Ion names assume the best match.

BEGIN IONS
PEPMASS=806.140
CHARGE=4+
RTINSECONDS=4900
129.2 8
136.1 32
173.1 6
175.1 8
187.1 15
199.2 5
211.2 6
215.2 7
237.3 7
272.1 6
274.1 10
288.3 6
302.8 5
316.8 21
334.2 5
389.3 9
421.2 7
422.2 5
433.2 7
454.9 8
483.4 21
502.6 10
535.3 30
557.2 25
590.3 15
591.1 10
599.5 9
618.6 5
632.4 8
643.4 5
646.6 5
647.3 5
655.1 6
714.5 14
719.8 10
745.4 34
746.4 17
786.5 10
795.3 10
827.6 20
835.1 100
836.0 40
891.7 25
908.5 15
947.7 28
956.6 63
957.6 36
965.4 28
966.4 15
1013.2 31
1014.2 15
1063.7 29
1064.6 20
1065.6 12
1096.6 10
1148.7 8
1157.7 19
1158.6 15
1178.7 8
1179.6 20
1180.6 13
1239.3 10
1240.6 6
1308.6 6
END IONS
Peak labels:
175.1,y(1)
288.3,y(2)
389.3,y(3)
502.6,y(4)
1157.7,y(20)++
1239.3,y(21)++
237.3,b(2)
535.3,b(5)
632.4,b(6)
316.8,b(6)++
745.4,b(7)
908.5,b(8)
454.9,b(8)++
965.4,b(9)
483.4,b(9)++
557.2,b(10)++
1308.6,b(12)
655.1,b(12)++
827.6,b(15)++
956.6,b(17)++
1240.6,b(22)++
1148.7,y(20)-H2O++
1178.7,b(11)-NH3
136.1,Y immonium
746.4,b(7) isotope
966.4,b(9) isotope
Hits:
1. VHGQLPLYGM(ox)T(-h2o)IEESEEEWGVPHCLTLR [45%]
2. VHGQLPLYGMT(-h2o)IEESEEEW(ox)GVPHCLTLR [20%]
3. VHGQLPLYGMT(-h2o)IEESEEEWGVP(ox)HCLTLR [15%]
4. VHGQLPLYGMT(-h2o)IEESEEEWGVPH(ox)CLTLR [5%]
5. something unlisted [15%]
Source protein: FERM, ARHGEF and pleckstrin domain-containing protein 1 (Farp1, F8VPU2)
Position in protein: 804-831
Taxon: Mus musculus

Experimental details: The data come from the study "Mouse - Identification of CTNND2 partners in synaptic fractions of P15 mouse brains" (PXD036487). The sample was prepared from Mus musculus. Experimental condition: strain: Swiss; material: brain synaptic membrane fraction; time: postnatal day 15. The proteins had been digested by trypsin. For these measurements the instrument was Orbitrap Fusion and fragmentation was done by HCD. The fragment scans are low resolution (about ±0.5 m/z).